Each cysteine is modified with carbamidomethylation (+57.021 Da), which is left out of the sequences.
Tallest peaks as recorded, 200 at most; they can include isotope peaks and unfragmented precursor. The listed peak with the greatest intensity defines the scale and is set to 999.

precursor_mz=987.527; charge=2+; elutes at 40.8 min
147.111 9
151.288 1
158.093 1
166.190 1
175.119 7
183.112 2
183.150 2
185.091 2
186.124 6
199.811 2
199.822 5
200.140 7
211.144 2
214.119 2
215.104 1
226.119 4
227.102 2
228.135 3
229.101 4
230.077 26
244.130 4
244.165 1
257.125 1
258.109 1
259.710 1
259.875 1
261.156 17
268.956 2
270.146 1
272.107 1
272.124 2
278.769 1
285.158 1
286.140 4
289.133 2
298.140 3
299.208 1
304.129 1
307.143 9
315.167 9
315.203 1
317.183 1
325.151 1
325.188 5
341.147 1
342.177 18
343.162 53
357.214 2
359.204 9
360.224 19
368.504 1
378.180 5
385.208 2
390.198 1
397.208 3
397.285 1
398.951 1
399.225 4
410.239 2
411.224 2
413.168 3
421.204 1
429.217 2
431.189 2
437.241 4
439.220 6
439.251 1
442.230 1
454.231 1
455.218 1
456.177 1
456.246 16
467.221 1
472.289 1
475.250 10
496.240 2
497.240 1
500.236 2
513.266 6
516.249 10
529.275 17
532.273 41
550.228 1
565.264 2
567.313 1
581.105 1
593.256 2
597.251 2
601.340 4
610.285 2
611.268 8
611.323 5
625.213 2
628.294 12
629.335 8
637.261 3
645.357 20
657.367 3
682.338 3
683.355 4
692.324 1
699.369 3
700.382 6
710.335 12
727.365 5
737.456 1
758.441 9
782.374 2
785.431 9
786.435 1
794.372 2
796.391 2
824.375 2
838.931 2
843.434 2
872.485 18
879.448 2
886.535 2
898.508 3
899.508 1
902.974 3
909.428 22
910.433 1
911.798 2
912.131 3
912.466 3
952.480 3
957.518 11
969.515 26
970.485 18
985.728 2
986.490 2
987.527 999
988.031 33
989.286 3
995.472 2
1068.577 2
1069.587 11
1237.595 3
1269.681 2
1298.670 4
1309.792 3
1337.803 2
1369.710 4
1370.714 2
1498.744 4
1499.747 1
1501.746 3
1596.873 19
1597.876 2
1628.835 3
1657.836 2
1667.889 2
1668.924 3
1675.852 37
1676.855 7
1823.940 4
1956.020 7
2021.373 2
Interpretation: LGKPLIDRPFTVSGDACK - fairly confident
Molecular formula: C87H144N24O26S
Monoisotopic mass: 1973.0404 Da
Matched intensity: 62%
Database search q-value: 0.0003
Residues the ladder does not order: L1-K3, P4-D7, R8-V12, G14-D15
Peak annotations: 147.111 y1, 307.143 y2, 378.180 y3, 550.228 y5, 637.261 y6, 1237.595 y11, 1675.852 y15, 299.208 b3, 737.456 b7, 1337.803 b12, 1596.873 b15, 1667.889 b16, 289.133 y2-18, 1657.836 y15-18, 1309.792 a12, 987.527 parent^2, 988.031 parent^2 M+1, 1597.876 b15 M+1, 1676.855 y15 M+1

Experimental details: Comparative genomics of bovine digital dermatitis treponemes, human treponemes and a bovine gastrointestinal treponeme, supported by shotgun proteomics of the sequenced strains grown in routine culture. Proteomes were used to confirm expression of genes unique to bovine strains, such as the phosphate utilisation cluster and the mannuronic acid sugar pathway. Sample details: organism: Treponema phagedenis; material: cell pellet. The proteins had been digested by trypsin. Acquisition was done on Q Exactive.